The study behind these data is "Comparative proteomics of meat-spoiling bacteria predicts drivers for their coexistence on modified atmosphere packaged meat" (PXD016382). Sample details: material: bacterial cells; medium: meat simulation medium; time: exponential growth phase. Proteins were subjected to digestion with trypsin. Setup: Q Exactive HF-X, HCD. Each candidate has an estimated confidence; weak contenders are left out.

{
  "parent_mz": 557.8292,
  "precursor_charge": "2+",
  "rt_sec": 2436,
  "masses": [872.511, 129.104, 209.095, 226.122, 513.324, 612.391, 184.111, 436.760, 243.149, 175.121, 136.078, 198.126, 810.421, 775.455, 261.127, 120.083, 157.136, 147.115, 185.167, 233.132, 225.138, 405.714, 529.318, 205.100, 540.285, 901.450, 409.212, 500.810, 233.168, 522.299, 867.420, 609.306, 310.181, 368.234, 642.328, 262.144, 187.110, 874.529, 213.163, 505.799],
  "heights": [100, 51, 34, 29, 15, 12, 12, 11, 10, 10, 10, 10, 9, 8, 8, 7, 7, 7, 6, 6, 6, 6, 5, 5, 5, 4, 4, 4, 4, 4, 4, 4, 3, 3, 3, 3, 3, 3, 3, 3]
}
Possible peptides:
1. NKPYVGAPLR (confidence 0.99)
Formula: C51H83N15O13
Calculated monoisotopic mass: 1113.6295 Da
Share of listed intensity explained: 57%
Backbone bonds with an ion: 6 of 9
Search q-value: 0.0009
Observed mass: 1113.644 Da
Termini: one end was not made by the enzyme
Fragment annotation: 136.078 (Imm-Y); 175.121 (y1); 225.138 (b2-H2O); 226.122 (b2-NH3); 233.132 (int PY-CO); 243.149 (b2); 261.127 (int PY); 368.234 (y3-NH3); 405.714 (b8-NH3++); 436.760 (y8++); 500.810 (y9++); 513.324 (y5); 612.391 (y6); 642.328 (b6-NH3); 775.455 (y7); 810.421 (b8-NH3); 872.511 (y8)